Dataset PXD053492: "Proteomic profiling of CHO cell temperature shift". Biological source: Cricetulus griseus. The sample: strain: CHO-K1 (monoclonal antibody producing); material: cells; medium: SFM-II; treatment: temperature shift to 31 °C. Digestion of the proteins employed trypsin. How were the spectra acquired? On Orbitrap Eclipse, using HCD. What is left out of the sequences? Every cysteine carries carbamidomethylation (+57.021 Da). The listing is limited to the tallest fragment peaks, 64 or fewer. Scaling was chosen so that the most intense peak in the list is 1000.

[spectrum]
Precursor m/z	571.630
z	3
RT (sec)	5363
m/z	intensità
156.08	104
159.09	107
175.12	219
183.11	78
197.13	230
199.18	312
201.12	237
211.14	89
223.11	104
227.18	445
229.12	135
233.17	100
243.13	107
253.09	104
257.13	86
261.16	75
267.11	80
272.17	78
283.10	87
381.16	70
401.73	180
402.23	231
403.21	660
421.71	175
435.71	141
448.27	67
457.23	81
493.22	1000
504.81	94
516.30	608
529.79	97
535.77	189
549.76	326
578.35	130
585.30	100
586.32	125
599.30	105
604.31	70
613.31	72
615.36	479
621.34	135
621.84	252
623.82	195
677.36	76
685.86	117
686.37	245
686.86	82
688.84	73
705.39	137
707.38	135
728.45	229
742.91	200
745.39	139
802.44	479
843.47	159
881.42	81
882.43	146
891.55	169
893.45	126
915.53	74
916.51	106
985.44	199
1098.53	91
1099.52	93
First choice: [Gln->pyro-Glu]-QILEHEHDLVLPMR
Reliability: 99%
Lower-ranked matches: -
Mods: cyclisation to pyroglutamate on the N-terminus
Calculated monoisotopic mass: 1711.8716 Da
Bonds covered: 8 of 13
Order not fixed by the main ion series: Q1-E4, E6-H7, P12-M13
Matched peaks:
175.12,y1+
197.13,a2+
199.18,IL-CO internal
201.12,DL-CO internal
211.14,LP internal
227.18,IL internal
229.12,DL internal
243.13,LE internal
253.09,HD internal
267.11,EH internal
403.21,y3+
435.71,b7++
493.22,b8++
516.30,y4+
549.76,b9++
599.30,b10++
604.31,b5+
615.36,y5+
623.82,y10++
728.45,y6+
843.47,y7+
985.44,b8+
1098.53,b9+